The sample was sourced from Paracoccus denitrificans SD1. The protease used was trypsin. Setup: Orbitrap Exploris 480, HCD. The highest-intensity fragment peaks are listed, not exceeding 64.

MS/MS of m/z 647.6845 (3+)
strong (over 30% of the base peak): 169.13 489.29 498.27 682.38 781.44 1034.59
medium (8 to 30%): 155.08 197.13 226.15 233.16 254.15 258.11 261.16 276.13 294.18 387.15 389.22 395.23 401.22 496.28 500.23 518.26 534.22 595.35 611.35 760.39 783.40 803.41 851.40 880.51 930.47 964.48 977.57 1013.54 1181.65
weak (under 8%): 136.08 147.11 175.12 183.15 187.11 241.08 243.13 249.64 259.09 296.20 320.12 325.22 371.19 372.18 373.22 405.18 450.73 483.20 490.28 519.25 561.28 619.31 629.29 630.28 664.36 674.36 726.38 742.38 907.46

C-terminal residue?
It is lysine (K).

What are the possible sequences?
IFQEEIFGPVVSVTTFK
Probability: 99%

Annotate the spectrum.
y1 at 147.11, int GP at 155.08, int PV-CO at 169.13, int VS at 187.11, int PV at 197.13, a2 at 233.16, int EE-H2O at 241.08, int EI at 243.13, int GPV at 254.15, int QE at 258.11, int EE at 259.09, b2 at 261.16, int FQ at 276.13, y2 at 294.18, int PVV at 296.20, int EEI at 372.18, int QEE at 387.15, b3 at 389.22, y3 at 395.23, int FQE at 405.18, y9^2 at 489.29, y4 at 496.28, int QEEI at 500.23, b4 at 518.26, int FQEE at 534.22, y5 at 595.35, b5-H2O at 629.29, b5-NH3 at 630.28, y6-H2O at 664.36, y6 at 682.38, b6-H2O at 742.38, b6 at 760.39, y7 at 781.44, y8 at 880.51, b7 at 907.46, b8 at 964.48, y9 at 977.57, y10 at 1034.59, y11 at 1181.65
Apparently also in the isolation window: LYHFLEPLFGDLPPER, 3+, precursor 648.34. Ions: y1 at 175.12, y3 at 401.22, y4 at 498.27, b4 at 561.28, y5 at 611.35, b5 at 674.36, y7 at 783.40, b6 at 803.41, y8 at 930.47, b8 at 1013.54